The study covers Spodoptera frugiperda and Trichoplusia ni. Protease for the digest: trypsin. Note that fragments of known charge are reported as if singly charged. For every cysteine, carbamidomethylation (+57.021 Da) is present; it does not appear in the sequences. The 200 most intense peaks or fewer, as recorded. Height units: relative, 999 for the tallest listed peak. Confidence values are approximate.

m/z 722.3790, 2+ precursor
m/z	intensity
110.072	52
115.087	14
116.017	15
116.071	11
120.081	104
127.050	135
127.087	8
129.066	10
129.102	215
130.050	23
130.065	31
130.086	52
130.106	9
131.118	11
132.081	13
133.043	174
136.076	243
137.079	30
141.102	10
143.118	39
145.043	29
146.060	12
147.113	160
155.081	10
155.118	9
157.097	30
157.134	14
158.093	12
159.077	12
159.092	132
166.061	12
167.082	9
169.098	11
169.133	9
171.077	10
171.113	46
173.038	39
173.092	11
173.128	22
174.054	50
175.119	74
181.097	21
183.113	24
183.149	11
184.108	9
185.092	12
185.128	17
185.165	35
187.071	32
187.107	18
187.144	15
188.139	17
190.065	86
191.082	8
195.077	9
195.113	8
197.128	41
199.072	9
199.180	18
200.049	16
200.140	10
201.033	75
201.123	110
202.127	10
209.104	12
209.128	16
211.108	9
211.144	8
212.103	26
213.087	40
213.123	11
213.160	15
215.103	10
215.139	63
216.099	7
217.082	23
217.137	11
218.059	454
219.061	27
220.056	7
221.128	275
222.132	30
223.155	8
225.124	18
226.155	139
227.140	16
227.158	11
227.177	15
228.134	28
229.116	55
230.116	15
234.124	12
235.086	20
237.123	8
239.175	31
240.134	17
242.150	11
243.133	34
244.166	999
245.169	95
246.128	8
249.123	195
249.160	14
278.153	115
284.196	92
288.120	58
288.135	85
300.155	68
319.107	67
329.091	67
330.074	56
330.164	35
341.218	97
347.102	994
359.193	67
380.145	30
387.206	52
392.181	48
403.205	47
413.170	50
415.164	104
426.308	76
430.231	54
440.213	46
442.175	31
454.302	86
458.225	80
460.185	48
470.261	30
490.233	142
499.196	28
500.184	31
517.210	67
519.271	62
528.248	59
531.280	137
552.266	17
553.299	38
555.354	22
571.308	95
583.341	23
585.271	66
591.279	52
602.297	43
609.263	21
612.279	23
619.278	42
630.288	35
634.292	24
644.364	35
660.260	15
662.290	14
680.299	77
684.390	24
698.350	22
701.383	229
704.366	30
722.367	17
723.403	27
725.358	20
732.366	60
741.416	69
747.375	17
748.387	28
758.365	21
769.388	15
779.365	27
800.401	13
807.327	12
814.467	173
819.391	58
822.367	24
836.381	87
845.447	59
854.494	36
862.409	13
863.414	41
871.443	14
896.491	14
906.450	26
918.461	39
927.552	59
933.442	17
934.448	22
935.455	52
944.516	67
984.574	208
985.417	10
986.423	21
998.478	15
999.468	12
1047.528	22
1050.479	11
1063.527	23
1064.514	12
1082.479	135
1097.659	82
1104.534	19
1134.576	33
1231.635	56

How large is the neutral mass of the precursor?
It is 1442.743 Da, since (m/z − 1.00728) × 2 gives that value.

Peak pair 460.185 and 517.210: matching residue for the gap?
Peak-to-peak difference 57.025; matches glycine (G), residue mass 57.021.

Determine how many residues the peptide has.
Length: 14 residues.

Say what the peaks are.
147.11 y1 +K; 244.17 y2 +P; 359.19 y3 +D; 430.23 y4 +A; 531.28 y5 +T; 644.36 y6 +I; 701.38 y7 +G; 814.47 y8 +L; 927.55 y9 +L; 984.57 y10 +G; 1097.66 y11 +L; 218.06 b2 +CG; 347.10 b3 +E; 460.19 b4 +L; 517.21 b5 +G; 630.29 b6 +L; 800.40 b8 +LG; 129.10 y1-H2O; 130.09 y1-NH3; 226.16 y2-H2O; 227.14 y2-NH3; 200.05 b2-H2O; 329.09 b3-H2O; 442.18 b4-H2O; 499.20 b5-H2O; 612.28 b6-H2O; 725.36 b7-H2O; 133.04 a1; 190.07 a2; 319.11 a3; 602.30 a6; 143.12 internal LG-CO; 155.08 internal TA-H2O; 159.08 internal GE-CO; 171.11 internal LG; 173.09 internal TA; 185.09 internal DP-CO; 187.07 internal GE; 187.14 internal IT-CO; 197.13 internal IT-H2O; 199.18 internal LL-CO; 213.09 internal DP; 215.14 internal IT; 225.12 internal EL-H2O; 227.18 internal LL; 243.13 internal EL; 284.20 internal LGL; 288.12 internal TAD; 300.16 internal GEL; 341.22 internal GLLG; 219.06 b2+i; 227.16 y2-H2O+i; 245.17 y2+i

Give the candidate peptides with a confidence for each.
CGELGLLGITADPK (very strong)

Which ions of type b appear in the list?
b2, b3, b4, b5, b6 and b8.

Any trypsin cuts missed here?
None present.